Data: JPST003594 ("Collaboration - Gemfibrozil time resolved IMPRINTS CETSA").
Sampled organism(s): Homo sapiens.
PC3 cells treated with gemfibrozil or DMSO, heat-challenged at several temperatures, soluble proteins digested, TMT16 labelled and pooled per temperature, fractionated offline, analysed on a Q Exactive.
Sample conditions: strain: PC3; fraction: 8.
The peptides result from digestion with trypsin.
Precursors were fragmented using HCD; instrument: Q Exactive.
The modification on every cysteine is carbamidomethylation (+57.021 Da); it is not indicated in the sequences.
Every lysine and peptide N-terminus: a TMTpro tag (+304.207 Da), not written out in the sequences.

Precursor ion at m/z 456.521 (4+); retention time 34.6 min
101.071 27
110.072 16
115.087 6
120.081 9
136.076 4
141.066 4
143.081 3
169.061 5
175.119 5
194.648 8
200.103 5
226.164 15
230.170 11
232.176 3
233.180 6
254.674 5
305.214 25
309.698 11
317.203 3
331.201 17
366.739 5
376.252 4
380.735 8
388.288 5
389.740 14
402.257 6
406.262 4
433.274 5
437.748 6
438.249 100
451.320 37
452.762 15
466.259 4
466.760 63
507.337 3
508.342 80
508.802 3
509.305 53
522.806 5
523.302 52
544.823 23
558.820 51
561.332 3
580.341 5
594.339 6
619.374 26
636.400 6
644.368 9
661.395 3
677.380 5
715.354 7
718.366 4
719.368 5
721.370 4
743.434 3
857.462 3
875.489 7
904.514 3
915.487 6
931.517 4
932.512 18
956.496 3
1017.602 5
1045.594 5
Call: RAEVN[Deamidated]GLAAQGK
Confidence: 99%
Formula: C66[13C]14H137N19[15N]4O24
Explained intensity: 69%
Bonds covered: 9 of 11
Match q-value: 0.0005
Protein match: Fructose-bisphosphate aldolase C (ALDOC, P09972)
Organism: Homo sapiens
Measured neutral mass: 1822.055 Da
Order not fixed by the main ion series: R1-E3
Marked peaks:
mz,ion
101.071,Imm-Q
115.087,int AA-CO
143.081,int AA
200.103,int AQ
226.164,y1++
254.674,y2++
305.214,cleaved tag
331.201,b3++
380.735,b4++
389.740,y5++
438.249,b5++
451.320,y1+
466.760,b6++
508.342,y2+
523.302,b7++
558.820,b8++
594.339,b9++
619.374,y3-NH3+
636.400,y3+
644.368,b3-NH3+
661.395,b3+
743.434,b4-NH3+
875.489,b5+
904.514,a6+
915.487,b6-NH3+
932.512,b6+
1017.602,a7+
1045.594,b7+